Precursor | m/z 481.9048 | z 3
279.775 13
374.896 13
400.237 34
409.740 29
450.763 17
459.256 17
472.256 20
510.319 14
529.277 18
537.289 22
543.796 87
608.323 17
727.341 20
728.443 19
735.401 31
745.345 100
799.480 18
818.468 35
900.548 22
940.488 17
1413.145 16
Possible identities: {"TFM[Oxidation]ETPLAHPQR": "highly likely, 90%"}
Modifications: oxidation on M3
Formula: C63H98N18O19S
Calculated mass: 1442.6976 Da
Error: -3.5 ppm
Cleavages seen: 4 of 11
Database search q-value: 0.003
From protein: Glutathione/L-cysteine transport system ATP-binding/permease protein CydD (cydD, P29018)
Species: Escherichia coli
Observed mass: 1442.693 Da
Order taken from the database: T1-T5, P6-L7, P10-R12
Ion assignments: 400.237 = y3 +PQR; 537.289 = y4 +H; 608.323 = y5 +A; 818.468 = y7 +PL; 409.740 = y7++

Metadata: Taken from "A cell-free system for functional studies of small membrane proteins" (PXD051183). The sample derives from Escherichia coli. The sample: extract: anti-FLAG magnetic bead pull-down. enzyme=trypsin. Spectra were acquired on Orbitrap Exploris 480.